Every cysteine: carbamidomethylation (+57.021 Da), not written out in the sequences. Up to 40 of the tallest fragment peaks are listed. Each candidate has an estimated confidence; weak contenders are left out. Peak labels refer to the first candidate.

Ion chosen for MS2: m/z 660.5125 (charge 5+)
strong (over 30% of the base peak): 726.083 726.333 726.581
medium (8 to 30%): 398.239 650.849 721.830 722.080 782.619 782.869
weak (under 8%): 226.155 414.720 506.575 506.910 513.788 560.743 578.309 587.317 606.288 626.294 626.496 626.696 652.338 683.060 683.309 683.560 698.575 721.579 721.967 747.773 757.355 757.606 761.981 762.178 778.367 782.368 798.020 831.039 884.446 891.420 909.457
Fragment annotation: 398.239 is y4 | 506.575 is y14+++ | 506.910 is y14+++ isotope | 891.420 is b16++
Sequences that fit:
1) TATHVEENVRETLGEDTCDARRSASDPKPG, probability 60%

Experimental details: The sample derives from Chlamydomonas reinhardtii. Experimental condition: run type: fraction series; strain: UTEX 90; material: whole-cell native extract; treatment: DSSO crosslinking (0.5 mM, 1 hour); extract: size exclusion chromatography fraction of native extract; fraction: SEC fraction 15. The protein sample was treated with chymotrypsin for digestion. Acquired on Orbitrap Fusion Lumos with CID.